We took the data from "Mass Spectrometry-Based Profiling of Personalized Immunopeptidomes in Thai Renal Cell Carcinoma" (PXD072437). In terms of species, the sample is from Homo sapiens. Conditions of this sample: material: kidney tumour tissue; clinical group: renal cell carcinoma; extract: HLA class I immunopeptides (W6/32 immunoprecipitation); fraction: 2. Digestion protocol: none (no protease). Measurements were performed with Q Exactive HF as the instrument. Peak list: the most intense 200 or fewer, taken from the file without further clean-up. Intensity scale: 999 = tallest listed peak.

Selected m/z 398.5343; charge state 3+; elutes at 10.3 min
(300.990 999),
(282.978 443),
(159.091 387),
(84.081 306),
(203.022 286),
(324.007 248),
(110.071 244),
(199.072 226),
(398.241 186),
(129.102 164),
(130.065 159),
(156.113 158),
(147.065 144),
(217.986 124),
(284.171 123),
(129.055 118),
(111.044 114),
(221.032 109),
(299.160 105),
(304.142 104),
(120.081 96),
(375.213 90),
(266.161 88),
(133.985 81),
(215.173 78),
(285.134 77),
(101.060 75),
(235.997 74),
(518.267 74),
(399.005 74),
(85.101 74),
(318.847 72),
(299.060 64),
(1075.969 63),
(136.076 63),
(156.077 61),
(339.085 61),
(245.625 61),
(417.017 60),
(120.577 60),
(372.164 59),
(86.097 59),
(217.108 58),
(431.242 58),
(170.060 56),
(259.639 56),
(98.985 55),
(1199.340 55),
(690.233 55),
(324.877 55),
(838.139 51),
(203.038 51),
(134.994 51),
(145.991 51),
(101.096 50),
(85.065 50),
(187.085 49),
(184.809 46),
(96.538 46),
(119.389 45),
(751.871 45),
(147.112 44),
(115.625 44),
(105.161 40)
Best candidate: RM(+15.99)VSWSFHK
Probability: 0.99
Mods: oxidation on M2
Calculated mass: 1192.5811 Da
Error: -0.1 ppm
Matched intensity: 26%
Cleavages seen: 6 of 8
Source protein: Fibrinogen beta chain (FGB, P02675)
Residues: 3-11
Measured neutral mass: 1192.581 Da
Residues the ladder does not order: R1-M2, V3-S4
Identified fragments: 147.112: y1 | 284.171: y2 | 431.242: y3 | 518.267: y4 | 259.639: y4++ | 304.142: b2 | 245.625: b4++ | 129.102: y1-H2O | 266.161: y2-H2O | 375.213: a3 | 84.081: imm(K-NH3) | 110.071: imm(H) | 120.081: imm(F) | 159.091: imm(W)